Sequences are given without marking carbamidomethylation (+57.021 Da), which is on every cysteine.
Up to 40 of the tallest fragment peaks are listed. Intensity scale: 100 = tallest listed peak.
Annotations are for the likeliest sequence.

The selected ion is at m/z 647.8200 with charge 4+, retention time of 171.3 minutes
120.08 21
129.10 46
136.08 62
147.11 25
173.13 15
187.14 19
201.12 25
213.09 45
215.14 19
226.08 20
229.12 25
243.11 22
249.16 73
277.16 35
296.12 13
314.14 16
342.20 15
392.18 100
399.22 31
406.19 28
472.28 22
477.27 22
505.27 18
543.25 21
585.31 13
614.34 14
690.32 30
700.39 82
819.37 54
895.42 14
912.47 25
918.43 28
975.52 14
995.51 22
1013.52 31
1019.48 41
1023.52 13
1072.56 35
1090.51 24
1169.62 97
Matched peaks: 147.11 is y1; 406.19 is y4; 543.25 is y5; 690.32 is y6; 819.37 is y7; 918.43 is y8; 1019.48 is y9; 1090.51 is y10; 472.28 is b4; 700.39 is b6; 399.22 is b7 2+; 912.47 is b8; 1013.52 is b9; 129.10 is y1-H2O; 995.51 is b9-H2O; 296.12 is internal-PDT-H2O; 314.14 is internal-PDT; 342.20 is internal-ILD; 120.08 is imm F
Ranked matches:
- KTEILDPDTLENQATVEFHSGDK with an M+1 precursor (90%)
Modified residues: none | Protein match: PHD finger protein 3 (PHF3, Q92576) | Observed mass: 2587.251 Da (M+1 peak)

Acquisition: Organism of origin: Homo sapiens. Sample conditions: strain: HEK293T; material: cells; method: Q Exactive, data-dependent MS/MS. Proteins were subjected to digestion with trypsin. The fragmentation method was HCD.